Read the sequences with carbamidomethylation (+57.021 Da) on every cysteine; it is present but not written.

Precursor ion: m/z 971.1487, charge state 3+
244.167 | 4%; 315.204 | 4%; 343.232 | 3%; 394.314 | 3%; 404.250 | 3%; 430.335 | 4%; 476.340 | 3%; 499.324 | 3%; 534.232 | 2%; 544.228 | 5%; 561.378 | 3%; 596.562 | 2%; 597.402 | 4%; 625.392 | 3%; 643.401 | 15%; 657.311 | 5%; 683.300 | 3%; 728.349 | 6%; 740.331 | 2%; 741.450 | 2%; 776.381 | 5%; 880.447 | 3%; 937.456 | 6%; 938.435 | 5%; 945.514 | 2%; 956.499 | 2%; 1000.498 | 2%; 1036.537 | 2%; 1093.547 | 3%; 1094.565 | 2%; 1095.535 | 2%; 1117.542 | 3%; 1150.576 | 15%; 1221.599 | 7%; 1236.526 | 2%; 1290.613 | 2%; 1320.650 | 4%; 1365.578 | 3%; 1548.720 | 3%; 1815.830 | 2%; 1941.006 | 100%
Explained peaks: [(404.250, "y4"), (880.447, "y8"), (937.456, "y9 +G"), (1036.537, "y10 +V"), (1093.547, "y11 +G"), (1150.576, "y12 +G"), (1221.599, "y13 +A"), (1365.578, "b13")]
Peptide: NM[Oxidation]ITGTSQADCAVLIVAGGVGEFEAGISK (confidence 90%)
PTMs: oxidation on M2
Elemental formula: C123H203N33O44S2
Calculated mass: 2910.4103 Da
Precursor error: +4.8 ppm
Share of listed intensity explained: 17%
Backbone bonds with an ion: 8 of 28
Protein match: Elongation factor 1-alpha (eef1a, Q92005)
Measured neutral mass: 2910.424 Da

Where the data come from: The sample derives from Danio rerio. Recorded for this sample: material: regenerating mandible tissue. Digested with trypsin. Data were collected on Q Exactive HF. The peak lists were processed by MaxQuant, which moves fragments of known charge to their 1+ m/z.